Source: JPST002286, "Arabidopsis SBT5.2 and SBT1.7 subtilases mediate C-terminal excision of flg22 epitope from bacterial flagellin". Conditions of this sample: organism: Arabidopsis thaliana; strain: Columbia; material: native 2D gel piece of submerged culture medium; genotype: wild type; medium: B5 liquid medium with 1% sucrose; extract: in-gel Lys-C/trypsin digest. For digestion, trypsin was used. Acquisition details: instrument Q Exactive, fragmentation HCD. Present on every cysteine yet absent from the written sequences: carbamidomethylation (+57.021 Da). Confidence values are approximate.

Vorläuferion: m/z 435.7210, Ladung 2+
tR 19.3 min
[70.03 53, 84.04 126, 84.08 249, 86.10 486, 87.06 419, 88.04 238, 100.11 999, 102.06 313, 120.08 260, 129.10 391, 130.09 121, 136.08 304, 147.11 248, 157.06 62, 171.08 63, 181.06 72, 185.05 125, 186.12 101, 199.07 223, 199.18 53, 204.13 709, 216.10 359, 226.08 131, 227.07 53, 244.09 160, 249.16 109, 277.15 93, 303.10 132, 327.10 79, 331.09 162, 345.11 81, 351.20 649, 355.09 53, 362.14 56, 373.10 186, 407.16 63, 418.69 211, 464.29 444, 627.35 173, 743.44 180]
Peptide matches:
* NEYLFGK [0.99]
Elemental formula: C41H59N9O12 | Theoretical neutral mass: 869.4283 Da | Error: -1.0 ppm | Intensity explained: 66% | Bond coverage: 5 of 6 | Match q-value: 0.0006 | Observed mass: 869.427 Da
Assigned peaks: y1+ at 147.11; y2+ at 204.13; y3+ at 351.20; y4+ at 464.29; y5+ at 627.35; b2+ at 244.09; b3+ at 407.16; y1-H2O+ at 129.10; y1-NH3+ at 130.09; y2-H2O+ at 186.12; b2-H2O+ at 226.08; b2-NH3+ at 227.07; a1+ at 87.06; a2+ at 216.10; YL-CO internal at 249.16; YL internal at 277.15; E-H2O immonium at 84.04; K-NH3 immonium at 84.08; L/I immonium at 86.10; E immonium at 102.06; F immonium at 120.08; Y immonium at 136.08